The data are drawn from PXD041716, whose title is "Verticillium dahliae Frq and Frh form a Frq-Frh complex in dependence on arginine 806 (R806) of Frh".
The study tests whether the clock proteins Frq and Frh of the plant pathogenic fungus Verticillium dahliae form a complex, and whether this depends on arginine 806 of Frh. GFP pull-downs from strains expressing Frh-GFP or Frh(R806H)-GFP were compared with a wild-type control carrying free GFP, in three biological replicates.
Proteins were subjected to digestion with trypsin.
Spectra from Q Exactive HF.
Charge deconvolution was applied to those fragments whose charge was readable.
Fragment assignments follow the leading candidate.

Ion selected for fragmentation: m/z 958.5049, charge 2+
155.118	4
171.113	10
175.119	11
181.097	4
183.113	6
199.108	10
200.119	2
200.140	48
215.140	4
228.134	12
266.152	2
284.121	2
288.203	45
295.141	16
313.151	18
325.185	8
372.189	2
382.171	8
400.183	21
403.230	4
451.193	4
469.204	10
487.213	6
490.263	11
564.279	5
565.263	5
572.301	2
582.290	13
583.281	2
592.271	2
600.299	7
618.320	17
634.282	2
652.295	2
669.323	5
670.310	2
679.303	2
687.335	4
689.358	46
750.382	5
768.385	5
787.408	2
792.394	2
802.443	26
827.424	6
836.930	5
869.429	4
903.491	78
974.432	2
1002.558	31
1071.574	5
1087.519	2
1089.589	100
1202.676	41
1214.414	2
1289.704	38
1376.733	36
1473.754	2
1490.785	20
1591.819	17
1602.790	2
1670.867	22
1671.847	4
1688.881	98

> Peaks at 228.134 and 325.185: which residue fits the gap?
Observed difference: 97.051. Matching residue: proline (P). Residue mass: 97.053.

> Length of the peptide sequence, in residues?
18 amino acid residues.

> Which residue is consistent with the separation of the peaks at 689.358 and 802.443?
The difference is 113.085, which corresponds to leucine or isoleucine (L/I), residue mass 113.084.

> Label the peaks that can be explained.
y1 +R = 175.119; y2 +L = 288.203; y3 +D = 403.230; y4 +S = 490.263; y5 +Q = 618.320; y6 +A = 689.358; y7 +L = 802.443; y8 +T = 903.491; y9 +V = 1002.558; y10 +S = 1089.589; y11 +L = 1202.676; y12 +S = 1289.704; y13 +S = 1376.733; y14 +N = 1490.785; y15 +T = 1591.819; y16 +P = 1688.881; b2 +NL = 228.134; b3 +P = 325.185; b8 = 827.424; y10-18 = 1071.574; y14-17 = 1473.754; y15-18^2 = 787.408; y16-18 = 1670.867; y16-17 = 1671.847; a2 = 200.140; PT-28 internal = 171.113; PT-18 internal = 181.097; PT internal = 199.108; TL internal = 215.140; PTN-18 internal = 295.141; PTN internal = 313.151; PTNS internal = 400.183; PTNSS internal = 487.213; PTNSSL internal = 600.299

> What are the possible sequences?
{"NLPTNSSLSVTLAQSDLR": "secure"}

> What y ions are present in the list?
y1, y2, y3, y4, y5, y6, y7, y8, y9, y10, y11, y12, y13, y14, y15 and y16.

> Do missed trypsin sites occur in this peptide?
Zero.